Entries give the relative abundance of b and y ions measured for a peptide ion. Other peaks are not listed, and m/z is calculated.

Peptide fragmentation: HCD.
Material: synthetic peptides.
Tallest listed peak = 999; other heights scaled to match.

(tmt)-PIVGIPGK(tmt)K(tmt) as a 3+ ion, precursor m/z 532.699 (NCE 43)
376.276=799 = y1
440.307=579 = b2
444.308=999 = y4²⁺
500.850=140 = y5²⁺
529.360=230 = y6²⁺
539.375=370 = b3
578.895=330 = y7²⁺
596.397=859 = b4
709.481=320 = b5
790.555=160 = y3
887.608=999 = y4
1000.692=70 = y5
1057.713=130 = y6

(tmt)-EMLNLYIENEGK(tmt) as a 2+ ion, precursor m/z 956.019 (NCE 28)
359.213=729 = b1
376.276=280 = y1
433.297=999 = y2
490.253=619 = b2
562.340=210 = y3
603.337=619 = b3
676.383=500 = y4
717.380=609 = b4
805.425=569 = y5
830.464=649 = b5
918.509=470 = y6
993.528=410 = b6
1081.573=390 = y7
1106.612=210 = b7
1194.657=110 = y8
1235.654=110 = b8
1308.700=150 = y9
1349.697=30 = b9
1421.784=50 = y10
1478.740=50 = b10
1552.824=30 = y11

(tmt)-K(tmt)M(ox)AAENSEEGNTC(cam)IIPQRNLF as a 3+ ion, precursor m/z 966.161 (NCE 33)
166.086=20 = y1
279.170=10 = y2
294.218=20 = b1²⁺
367.735=10 = b2²⁺
387.716=50 = y6²⁺
403.254=20 = b3²⁺
438.772=40 = b4²⁺
444.259=10 = y7²⁺
503.294=80 = b5²⁺
549.314=70 = y4
560.315=50 = b6²⁺
587.428=40 = b1
603.831=60 = b7²⁺
668.353=110 = b8²⁺
677.373=40 = y5
732.874=110 = b9²⁺
761.385=40 = b10²⁺
774.426=999 = y6
818.406=90 = b11²⁺
868.930=60 = b12²⁺
887.510=230 = y7
948.945=80 = b13²⁺
1000.594=80 = y8
1005.487=50 = b14²⁺
1062.029=50 = b15²⁺
1119.623=10 = b6
1160.625=80 = y9
1261.672=50 = y10
1375.715=20 = y11
1432.737=50 = y12
1561.779=20 = y13

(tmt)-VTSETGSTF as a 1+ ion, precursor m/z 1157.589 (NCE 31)
329.239=599 = b1
430.286=470 = b2
517.318=340 = b3
646.361=999 = b4
747.409=579 = b5
804.430=440 = b6
829.357=60 = y8
891.462=609 = b7
992.510=360 = b8

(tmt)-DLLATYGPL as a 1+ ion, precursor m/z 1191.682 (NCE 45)
229.155=60 = y2
286.176=20 = y3
345.197=999 = b1
458.281=559 = b2
571.365=350 = b3
642.402=160 = b4
743.450=20 = b5

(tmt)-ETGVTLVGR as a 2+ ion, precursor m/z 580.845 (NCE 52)
175.119=999 = y1
232.140=150 = y2
359.213=440 = b1
444.293=80 = y4
460.260=190 = b2
517.282=599 = b3
545.341=40 = y5
616.350=430 = b4
701.430=30 = y7
717.398=190 = b5
802.478=70 = y8
830.482=20 = b6

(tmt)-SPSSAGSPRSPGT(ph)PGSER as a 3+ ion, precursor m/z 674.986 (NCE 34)
175.119=120 = y1
304.162=20 = y2
317.202=120 = b1
391.194=30 = y3
440.682=10 = y8²⁺
528.785=90 = b9²⁺
545.268=999 = y5
572.301=100 = b10²⁺
588.319=20 = b4
620.828=10 = b11²⁺
649.339=40 = b12²⁺
659.356=30 = b5
716.378=30 = b6
739.846=20 = b13²⁺
803.410=80 = b7
816.883=10 = b15²⁺
853.878=20 = y17²⁺
880.356=10 = y8
924.920=20 = b17²⁺

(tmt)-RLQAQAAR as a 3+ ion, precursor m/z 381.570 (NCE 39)
175.119=999 = y1
193.639=90 = b1²⁺
223.130=20 = y4²⁺
246.156=430 = y2
314.211=40 = b3²⁺
317.193=190 = y3
349.729=60 = b4²⁺
413.758=210 = b5²⁺
445.252=110 = y4
449.277=30 = b6²⁺
499.355=150 = b2
516.289=140 = y5
644.347=60 = y6
698.451=20 = b4
757.432=60 = y7
826.510=30 = b5

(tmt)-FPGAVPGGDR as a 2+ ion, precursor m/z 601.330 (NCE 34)
175.119=340 = y1
377.239=819 = b1
413.214=30 = y9²⁺
474.291=20 = b2
501.242=140 = y5
531.313=20 = b3
600.310=30 = y6
602.350=210 = b4
671.347=20 = y7
701.418=260 = b5
728.369=60 = y8
825.421=999 = y9
855.493=10 = b7
1027.541=90 = b9

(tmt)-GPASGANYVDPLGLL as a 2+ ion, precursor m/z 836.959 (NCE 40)
132.102=40 = y1
245.186=50 = y2
287.192=110 = b1
302.207=10 = y3
384.244=30 = b2
455.282=220 = b3
512.344=60 = y5
542.314=230 = b4
599.335=310 = b5
670.372=350 = b6
784.415=999 = b7
947.478=500 = b8
1046.547=160 = b9
1161.574=559 = b10

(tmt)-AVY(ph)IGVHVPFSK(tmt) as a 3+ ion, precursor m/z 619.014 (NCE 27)
354.218=60 = y4²⁺
376.276=30 = y1
403.752=20 = y5²⁺
463.308=50 = y2
472.282=50 = y6²⁺
525.273=899 = b7²⁺
574.807=699 = b8²⁺
610.376=30 = y3
707.429=999 = y4
806.497=60 = y5
813.411=30 = b5
912.479=90 = b6
1049.538=10 = b7

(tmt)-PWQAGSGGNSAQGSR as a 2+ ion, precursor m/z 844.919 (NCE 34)
175.119=370 = y1
319.172=160 = y3
327.223=90 = b1
447.231=140 = y4
513.302=689 = b2
518.268=170 = y5
605.300=100 = y6
641.361=999 = b3
712.398=549 = b4
719.343=70 = y7
769.419=300 = b5
776.365=120 = y8
833.386=250 = y9
856.451=220 = b6
913.473=150 = b7
920.418=190 = y10
970.494=150 = b8
977.440=759 = y11
1048.477=739 = y12
1084.537=200 = b9
1171.569=160 = b10
1176.535=390 = y13
1242.606=180 = b11
1362.615=180 = y14
1370.665=70 = b12
1514.719=110 = b14